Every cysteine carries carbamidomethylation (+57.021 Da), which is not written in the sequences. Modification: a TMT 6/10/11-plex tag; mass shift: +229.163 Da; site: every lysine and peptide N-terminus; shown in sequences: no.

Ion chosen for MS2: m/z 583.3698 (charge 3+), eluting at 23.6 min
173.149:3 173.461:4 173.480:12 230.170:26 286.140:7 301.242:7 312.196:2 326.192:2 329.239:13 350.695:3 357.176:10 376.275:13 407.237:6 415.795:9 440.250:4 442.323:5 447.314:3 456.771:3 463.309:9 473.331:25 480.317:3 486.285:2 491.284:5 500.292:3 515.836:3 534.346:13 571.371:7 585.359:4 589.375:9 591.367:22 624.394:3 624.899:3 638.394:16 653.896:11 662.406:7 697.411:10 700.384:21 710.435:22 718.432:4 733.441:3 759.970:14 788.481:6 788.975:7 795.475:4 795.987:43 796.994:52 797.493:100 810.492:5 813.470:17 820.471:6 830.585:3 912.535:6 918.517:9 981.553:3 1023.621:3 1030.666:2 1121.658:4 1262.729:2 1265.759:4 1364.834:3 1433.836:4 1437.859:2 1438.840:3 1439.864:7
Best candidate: VIEFAEKPK
Estimated confidence: 99%
PTMs: only the fixed ones | Chemical formula: C74[13C]12H141N14[15N]3O20 | Precursor error: +1.3 ppm | Backbone bonds with an ion: 8 of 8 | Organism: Chlamydomonas reinhardtii | Residues the ladder does not order: none
Interpreted peaks:
173.149 3 ?
173.461 4 ?
173.480 12 ?
230.170 26 cleaved tag
286.140 7 ?
301.242 7 a1
312.196 2 ?
326.192 2 ?
329.239 13 b1
350.695 3 ?
357.176 10 ?
376.275 13 y1
407.237 6 ?
415.795 9 y3(2+)
440.250 4 ?
442.323 5 b2
447.314 3 ?
456.771 3 ?
463.309 9 ?
473.331 25 y2
480.317 3 y4(2+)
486.285 2 ?
491.284 5 ?
500.292 3 ?
515.836 3 y5(2+)
534.346 13 ?
571.371 7 b3
585.359 4 ?
589.375 9 y6(2+)
591.367 22 ?
624.394 3 ?
624.899 3 ?
638.394 16 b7(2+)
653.896 11 y7(2+)
662.406 7 ?
697.411 10 ?
700.384 21 ?
710.435 22 y8(2+)
718.432 4 b4
733.441 3 ?
759.970 14 ?
788.481 6 ?
788.975 7 ?
795.475 4 ?
795.987 43 ?
796.994 52 ?
797.493 100 ?
810.492 5 ?
813.470 17 ?
820.471 6 ?
830.585 3 y3
912.535 6 ?
918.517 9 b6
981.553 3 ?
1023.621 3 ?
1030.666 2 y5
1121.658 4 ?
1262.729 2 ?
1265.759 4 ?
1364.834 3 ?
1433.836 4 ?
1437.859 2 ?
1438.840 3 ?
1439.864 7 ?

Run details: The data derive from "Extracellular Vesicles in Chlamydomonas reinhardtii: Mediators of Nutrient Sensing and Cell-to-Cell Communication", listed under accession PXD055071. The sample is from Chlamydomonas reinhardtii. The sample: material: extracellular vesicles from culture medium. Protease used: trypsin. Spectra from Orbitrap Fusion, fragmentation method HCD.